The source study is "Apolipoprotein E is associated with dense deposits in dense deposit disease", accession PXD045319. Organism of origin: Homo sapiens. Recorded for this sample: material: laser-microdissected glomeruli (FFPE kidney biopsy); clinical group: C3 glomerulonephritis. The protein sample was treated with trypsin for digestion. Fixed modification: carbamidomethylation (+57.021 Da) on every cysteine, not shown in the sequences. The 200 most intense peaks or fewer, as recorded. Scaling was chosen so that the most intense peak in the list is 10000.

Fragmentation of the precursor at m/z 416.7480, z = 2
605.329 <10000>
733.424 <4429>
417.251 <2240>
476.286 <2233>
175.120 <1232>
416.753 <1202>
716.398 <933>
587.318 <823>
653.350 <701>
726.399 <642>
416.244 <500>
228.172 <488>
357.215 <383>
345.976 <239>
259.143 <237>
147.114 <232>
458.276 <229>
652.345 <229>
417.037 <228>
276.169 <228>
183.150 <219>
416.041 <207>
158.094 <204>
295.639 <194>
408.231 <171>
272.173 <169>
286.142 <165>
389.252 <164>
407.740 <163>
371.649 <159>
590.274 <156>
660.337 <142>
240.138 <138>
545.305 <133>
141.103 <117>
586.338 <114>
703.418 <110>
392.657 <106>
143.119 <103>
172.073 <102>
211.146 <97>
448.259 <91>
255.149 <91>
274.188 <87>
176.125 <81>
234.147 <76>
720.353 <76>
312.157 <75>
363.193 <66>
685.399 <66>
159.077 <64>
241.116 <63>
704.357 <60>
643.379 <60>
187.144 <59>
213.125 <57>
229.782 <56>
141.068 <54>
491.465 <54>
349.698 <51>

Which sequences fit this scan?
{"VKESITR": "99%"}

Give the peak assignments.
175.12 y1
276.17 y2
389.25 y3
476.29 y4
605.33 y5
733.42 y6
228.17 b2
357.22 b3
158.09 y1-NH3
259.14 y2-NH3
458.28 y4-H2O
587.32 y5-H2O
716.40 y6-NH3
211.15 b2-NH3
416.75 parent^2+
176.13 y1 iso1

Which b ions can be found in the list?
b2 and b3.